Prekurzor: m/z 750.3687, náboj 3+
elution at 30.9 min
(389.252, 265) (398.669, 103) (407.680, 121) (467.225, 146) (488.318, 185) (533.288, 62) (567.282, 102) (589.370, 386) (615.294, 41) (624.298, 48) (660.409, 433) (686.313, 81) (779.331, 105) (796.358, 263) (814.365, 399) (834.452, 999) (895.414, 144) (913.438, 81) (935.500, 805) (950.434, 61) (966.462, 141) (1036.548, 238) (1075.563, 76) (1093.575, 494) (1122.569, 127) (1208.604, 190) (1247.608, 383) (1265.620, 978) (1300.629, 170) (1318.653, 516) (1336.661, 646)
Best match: QVANATNDVAGDGTTC[+71.0371]ATVLTR (confidence 90%)
Modifications: propionamide on C16
Chemical formula: C90H153N29O36S
Calculated mass: 2248.0754 Da
Share of listed intensity explained: 90%
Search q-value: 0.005
Ions assigned: 389.252 [y3 +LTR], 488.318 [y4 +V], 589.370 [y5 +T], 660.409 [y6 +A], 834.452 [y7 +C[+71.0371]], 935.500 [y8 +T], 1036.548 [y9 +T], 1093.575 [y10 +G], 1208.604 [y11 +D], 1265.620 [y12 +G], 1336.661 [y13 +A], 814.365 [b8], 913.438 [b9 +V], 1075.563 [y10-H2O], 1247.608 [y12-H2O], 624.298 [y12-H2O²⁺], 1318.653 [y13-H2O], 467.225 [b5-NH3], 567.282 [b6-H2O], 796.358 [b8-H2O], 895.414 [b9-H2O], 966.462 [b10-H2O]

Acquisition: The sample is from Arabidopsis thaliana. The sample: strain: Col-0; time: 2.5 weeks growth; medium: soil, 16 hour photoperiod. Protease for the digest: trypsin. The measurements were made on Q Exactive.